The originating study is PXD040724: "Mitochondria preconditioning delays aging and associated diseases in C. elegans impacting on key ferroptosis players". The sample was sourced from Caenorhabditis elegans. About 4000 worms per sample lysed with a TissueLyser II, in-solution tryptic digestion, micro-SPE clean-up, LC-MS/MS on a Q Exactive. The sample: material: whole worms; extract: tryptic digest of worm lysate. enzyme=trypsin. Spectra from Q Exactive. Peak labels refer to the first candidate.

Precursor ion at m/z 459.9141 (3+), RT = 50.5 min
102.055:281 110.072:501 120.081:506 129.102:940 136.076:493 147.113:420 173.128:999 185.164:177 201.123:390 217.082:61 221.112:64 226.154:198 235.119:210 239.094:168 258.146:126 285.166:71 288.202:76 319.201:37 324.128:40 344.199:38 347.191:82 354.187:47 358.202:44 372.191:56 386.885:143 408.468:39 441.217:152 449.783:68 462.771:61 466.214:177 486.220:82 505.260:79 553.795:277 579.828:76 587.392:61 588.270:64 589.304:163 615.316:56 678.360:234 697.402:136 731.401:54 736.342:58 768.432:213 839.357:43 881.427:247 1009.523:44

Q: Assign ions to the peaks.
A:
ion	m/z
y1+ +K	147.113
y3+ +AE	347.191
y7+	881.427
y7++	441.217
y8+ +K	1009.523
y8++	505.260
y9++ +P	553.795
y10++ +A	589.304
b2+ +SL	201.123
y1-H2O+	129.102
y2-H2O+	258.146
a2+	173.128
PK internal	226.154
imm. E	102.055
imm. Y	136.076

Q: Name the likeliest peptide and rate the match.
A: SLAPKYEELAEK [confident, 99%]